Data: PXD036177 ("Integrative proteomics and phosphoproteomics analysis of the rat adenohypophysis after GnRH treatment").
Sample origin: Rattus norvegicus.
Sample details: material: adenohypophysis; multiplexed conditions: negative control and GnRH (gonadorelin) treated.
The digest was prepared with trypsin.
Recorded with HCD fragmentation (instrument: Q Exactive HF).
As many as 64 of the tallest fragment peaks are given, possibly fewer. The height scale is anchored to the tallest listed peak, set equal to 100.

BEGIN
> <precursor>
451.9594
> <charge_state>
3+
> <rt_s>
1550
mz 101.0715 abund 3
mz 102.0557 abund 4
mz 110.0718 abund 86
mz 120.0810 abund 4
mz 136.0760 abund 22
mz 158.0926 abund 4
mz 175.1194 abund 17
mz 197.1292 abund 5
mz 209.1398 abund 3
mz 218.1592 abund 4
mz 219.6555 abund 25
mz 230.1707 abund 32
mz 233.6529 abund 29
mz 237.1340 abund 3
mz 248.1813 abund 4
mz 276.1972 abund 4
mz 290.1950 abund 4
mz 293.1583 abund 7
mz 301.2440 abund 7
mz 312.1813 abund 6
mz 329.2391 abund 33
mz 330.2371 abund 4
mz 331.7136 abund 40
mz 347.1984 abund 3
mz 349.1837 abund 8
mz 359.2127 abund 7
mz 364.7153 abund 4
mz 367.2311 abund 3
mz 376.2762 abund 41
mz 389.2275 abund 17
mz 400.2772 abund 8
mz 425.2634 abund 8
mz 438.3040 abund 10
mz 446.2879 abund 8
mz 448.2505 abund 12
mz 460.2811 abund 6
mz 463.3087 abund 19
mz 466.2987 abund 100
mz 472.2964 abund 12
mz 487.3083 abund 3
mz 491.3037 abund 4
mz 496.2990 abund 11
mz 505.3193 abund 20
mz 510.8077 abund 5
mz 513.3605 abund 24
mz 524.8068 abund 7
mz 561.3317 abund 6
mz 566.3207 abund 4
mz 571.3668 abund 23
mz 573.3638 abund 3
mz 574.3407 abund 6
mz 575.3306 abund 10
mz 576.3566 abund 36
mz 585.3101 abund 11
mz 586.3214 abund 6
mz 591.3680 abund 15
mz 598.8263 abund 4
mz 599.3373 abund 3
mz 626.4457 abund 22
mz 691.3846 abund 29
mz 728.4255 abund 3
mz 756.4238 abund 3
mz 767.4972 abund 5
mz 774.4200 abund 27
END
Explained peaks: 376.2762 is y1+ +K(tmt), 463.3087 is y2+ +S, 591.3680 is y3+ +Q, 728.4255 is y4+ +H, 364.7153 is y4++, 400.2772 is b2+ +(tmt)-GL, 513.3605 is b3+ +L, 626.4457 is b4+ +I, 446.2879 is b6++ +HQ, 574.3407 is y3-NH3+, 101.0715 is imm. Q, 110.0718 is imm. H, 230.1707 is tag ion
First choice: (tmt)-GLLIHQSK(tmt)
How sure: secure
Modifications: a TMT 6/10/11-plex tag on the N-terminus and a TMT 6/10/11-plex tag on K8
Elemental formula: C56[13C]8H110N14[15N]2O15
Calculated monoisotopic mass: 1352.8546 Da
Cleavages seen: 6 of 7
Species: Rattus norvegicus
Observed mass: 1352.856 Da
Residues whose order the peaks leave open: G1-L2